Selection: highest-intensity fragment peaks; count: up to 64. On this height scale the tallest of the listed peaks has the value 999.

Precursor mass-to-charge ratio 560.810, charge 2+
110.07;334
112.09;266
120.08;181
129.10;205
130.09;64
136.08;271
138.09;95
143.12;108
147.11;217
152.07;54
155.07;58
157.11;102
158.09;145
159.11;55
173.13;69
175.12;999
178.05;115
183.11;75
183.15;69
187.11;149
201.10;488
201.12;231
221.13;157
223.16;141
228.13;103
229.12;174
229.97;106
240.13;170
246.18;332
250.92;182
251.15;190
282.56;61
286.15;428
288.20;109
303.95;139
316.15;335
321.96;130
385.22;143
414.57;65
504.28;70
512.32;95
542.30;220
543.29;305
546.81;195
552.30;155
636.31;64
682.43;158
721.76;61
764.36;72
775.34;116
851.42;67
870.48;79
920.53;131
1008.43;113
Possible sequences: no peptide assigned
Measured neutral mass: 1119.605 Da

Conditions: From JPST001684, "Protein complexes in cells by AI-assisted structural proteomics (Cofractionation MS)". organism=Bacillus subtilis subsp. subtilis str. 168. Conditions of this sample: strain: 168. Protein cleavage by trypsin. Instrument = Q Exactive.